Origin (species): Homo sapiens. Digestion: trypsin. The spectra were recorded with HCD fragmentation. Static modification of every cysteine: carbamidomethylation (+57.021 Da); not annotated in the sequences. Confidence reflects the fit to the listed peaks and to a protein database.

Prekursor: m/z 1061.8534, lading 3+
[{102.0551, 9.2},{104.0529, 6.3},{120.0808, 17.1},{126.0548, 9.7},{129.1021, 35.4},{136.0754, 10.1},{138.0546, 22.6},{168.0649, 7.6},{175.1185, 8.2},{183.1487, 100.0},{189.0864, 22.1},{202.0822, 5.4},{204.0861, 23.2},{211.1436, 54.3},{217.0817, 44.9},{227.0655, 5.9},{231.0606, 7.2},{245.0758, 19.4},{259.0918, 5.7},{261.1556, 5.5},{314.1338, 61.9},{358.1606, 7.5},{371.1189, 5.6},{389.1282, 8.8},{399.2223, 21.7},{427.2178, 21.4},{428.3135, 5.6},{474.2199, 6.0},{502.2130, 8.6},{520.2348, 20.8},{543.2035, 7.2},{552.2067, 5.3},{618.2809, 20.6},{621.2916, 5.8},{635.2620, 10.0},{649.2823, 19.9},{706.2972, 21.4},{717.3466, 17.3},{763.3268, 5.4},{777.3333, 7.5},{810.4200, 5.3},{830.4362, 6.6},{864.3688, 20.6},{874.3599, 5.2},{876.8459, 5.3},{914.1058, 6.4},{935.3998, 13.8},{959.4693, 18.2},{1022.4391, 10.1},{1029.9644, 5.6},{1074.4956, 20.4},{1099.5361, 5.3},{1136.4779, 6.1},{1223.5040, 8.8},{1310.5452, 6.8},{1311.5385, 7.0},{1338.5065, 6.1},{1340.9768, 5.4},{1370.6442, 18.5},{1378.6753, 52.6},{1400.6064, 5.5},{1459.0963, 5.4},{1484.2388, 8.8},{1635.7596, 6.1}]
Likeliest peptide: SEPIPESNDGPVKVVVAENFDEIVNNENK selected as M+1
Match confidence: probable
PTMs: none
Calculated mass: 3181.5415 Da
Explained intensity: 40%
Cleavages seen: 9 of 28
Protein match: Protein disulfide-isomerase A3 (PDIA3, P30101)
Organism: Homo sapiens
Observed mass: 3182.538 Da (M+1 peak)
Stretches of unproven order: S1-E2, P5-F20, N25-E27, N28-K29
Peak labels:
- y2, 261.1556
- y5, 618.2809
- y6, 717.3466
- y7, 830.4362
- y8, 959.4693
- y9, 1074.4956
- y25^2, 1378.6753
- b2, 217.0817
- b3, 314.1338
- b4, 427.2178
- y1-H2O, 129.1021
- a2, 189.0864
- a4, 399.2223
- int. DEI, 358.1606
- int. PESND, 543.2035
- imm(E), 102.0551
- imm(F), 120.0808